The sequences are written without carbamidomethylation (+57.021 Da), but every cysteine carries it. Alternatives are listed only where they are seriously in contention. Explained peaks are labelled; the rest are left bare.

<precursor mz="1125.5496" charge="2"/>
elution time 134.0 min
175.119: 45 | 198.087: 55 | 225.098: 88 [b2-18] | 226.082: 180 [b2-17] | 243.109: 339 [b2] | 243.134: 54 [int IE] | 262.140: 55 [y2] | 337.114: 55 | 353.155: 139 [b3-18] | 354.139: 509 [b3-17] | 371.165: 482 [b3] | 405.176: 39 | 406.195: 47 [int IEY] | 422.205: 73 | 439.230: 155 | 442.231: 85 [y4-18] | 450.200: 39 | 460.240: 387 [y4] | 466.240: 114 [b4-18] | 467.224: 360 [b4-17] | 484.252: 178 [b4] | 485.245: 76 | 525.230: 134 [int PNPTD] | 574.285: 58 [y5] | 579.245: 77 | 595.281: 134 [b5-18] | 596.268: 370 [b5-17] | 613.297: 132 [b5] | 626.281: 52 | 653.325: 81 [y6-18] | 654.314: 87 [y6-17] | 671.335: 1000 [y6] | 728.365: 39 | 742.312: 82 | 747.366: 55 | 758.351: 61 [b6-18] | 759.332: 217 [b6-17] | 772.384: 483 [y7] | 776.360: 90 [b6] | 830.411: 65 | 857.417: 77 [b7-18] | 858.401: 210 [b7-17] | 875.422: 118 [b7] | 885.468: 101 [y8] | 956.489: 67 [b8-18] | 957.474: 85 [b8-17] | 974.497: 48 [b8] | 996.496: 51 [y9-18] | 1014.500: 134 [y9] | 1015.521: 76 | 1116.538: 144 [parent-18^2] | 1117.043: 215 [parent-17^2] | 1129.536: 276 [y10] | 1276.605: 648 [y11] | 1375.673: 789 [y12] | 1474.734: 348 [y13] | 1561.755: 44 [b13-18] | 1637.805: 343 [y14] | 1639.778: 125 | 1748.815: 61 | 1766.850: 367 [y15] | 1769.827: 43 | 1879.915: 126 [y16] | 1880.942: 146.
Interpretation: QNQIEYVVFDEITPNPTDK
Chance of being right: 99%
Mods: none | Monoisotopic mass: 2249.0852 Da | Explained intensity: 88% | Cleavages seen: 15 of 18 | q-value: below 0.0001 | Species: Aquifex aeolicus | Observed mass: 2249.085 Da | Residues whose order the peaks leave open: Q1-N2, P16-T17, D18-K19

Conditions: The sample under study is from Aquifex aeolicus. Experimental condition: strain: VF5; material: cells; medium: SME mineral medium with thiosulfate under H2/CO2; time: late exponential phase; extract: total protein extract (5% SDS), S-Trap digestion. Protease used: trypsin. Precursors were fragmented using HCD; instrument: Q Exactive.